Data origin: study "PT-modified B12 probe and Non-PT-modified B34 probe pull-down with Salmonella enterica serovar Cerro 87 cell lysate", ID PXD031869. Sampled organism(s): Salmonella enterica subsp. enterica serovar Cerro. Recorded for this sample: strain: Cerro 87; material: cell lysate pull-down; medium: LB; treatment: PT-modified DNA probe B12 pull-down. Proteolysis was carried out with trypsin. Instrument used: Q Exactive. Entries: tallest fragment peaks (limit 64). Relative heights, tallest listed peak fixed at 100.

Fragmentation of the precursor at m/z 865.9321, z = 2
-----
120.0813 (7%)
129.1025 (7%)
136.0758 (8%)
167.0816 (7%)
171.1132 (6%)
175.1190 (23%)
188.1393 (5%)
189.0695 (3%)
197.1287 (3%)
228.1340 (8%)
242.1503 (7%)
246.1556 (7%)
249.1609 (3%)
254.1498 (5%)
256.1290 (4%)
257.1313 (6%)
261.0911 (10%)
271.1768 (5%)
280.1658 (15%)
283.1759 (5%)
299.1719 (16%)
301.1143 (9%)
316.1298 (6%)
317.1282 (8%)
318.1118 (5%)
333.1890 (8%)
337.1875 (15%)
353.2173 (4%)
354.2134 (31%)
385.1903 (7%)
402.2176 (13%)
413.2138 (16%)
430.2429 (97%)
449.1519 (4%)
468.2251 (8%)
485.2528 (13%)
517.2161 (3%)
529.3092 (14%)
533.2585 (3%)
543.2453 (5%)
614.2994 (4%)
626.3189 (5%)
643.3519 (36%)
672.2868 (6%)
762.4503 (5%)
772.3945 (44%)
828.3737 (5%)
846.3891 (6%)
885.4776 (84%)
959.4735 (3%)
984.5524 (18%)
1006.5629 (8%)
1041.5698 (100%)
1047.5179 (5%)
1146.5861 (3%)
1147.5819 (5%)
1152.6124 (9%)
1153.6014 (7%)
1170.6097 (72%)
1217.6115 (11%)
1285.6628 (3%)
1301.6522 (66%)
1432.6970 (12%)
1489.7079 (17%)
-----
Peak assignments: 175.1190 is y1+; 246.1556 is y2+; 333.1890 is y3+; 430.2429 is y4+; 529.3092 is y5+; 643.3519 is y6+; 772.3945 is y7+; 885.4776 is y8+; 984.5524 is y9+; 1041.5698 is y10+; 1170.6097 is y11+; 1301.6522 is y12+; 1432.6970 is y13+; 1489.7079 is y14+; 242.1503 is b3+; 299.1719 is b4+; 846.3891 is b9+; 959.4735 is b10+; 413.2138 is y4-NH3+; 626.3189 is y6-NH3+; 1152.6124 is y11-H2O+; 1153.6014 is y11-NH3+; 543.2453 is b6-H2O+; 672.2868 is b7-H2O+; 828.3737 is b9-H2O+; 271.1768 is a4+; 171.1132 is int. GL; 189.0695 is int. GM; 197.1287 is int. VP; 228.1340 is int. GLG; 256.1290 is int. PSA; 261.0911 is int. ME; 318.1118 is int. MEG; 449.1519 is int. GMME
Proposed sequence: AGLGMMEGVLENVPSAR (prob. 99%)
Modifications: none; Molecular formula: C72H123N21O24S2; Backbone bonds with an ion: 14 of 16; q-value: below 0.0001